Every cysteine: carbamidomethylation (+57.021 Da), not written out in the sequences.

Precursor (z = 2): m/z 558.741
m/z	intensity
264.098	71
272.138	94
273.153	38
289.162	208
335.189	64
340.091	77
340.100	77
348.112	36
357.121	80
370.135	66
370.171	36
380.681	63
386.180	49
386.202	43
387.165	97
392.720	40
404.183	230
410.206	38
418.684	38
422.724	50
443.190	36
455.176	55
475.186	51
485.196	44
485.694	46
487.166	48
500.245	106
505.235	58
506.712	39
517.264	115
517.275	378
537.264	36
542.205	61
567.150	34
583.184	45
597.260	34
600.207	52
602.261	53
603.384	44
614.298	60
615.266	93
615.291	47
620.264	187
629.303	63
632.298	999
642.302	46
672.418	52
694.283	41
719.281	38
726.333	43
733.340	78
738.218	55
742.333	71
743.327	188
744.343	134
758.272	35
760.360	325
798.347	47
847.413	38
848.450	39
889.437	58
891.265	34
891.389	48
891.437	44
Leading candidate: [Gln->pyro-Glu]-QNMQDLDNR (0.99)
Theoretical neutral mass: 1115.4666 Da
Cleavages seen: 6 of 8
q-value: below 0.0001
Organism: Schizosaccharomyces pombe
Neutral mass: 1115.467 Da
Assigned peaks: 632.30 is y(5), 517.28 is y(4), 760.36 is y(6), 404.18 is y(3), 289.16 is y(2), 743.33 is y(6)-NH3, 500.25 is y(4)-NH3, 387.17 is y(3)-NH3, 272.14 is y(2)-NH3, 615.27 is y(5)-NH3, 357.12 is b(3), 340.10 is b(3)-NH3, 380.68 is y(6)++, 614.30 is y(5)-H2O, 600.21 is b(5), 386.18 is y(3)-H2O, 891.39 is y(7), 583.18 is b(5)-NH3

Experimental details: Species sampled: Schizosaccharomyces pombe 927. Sample conditions: material: mitochondria; extract: anti-cMyc immunoprecipitate. The proteins had been digested by trypsin. Which instrument? timsTOF Pro.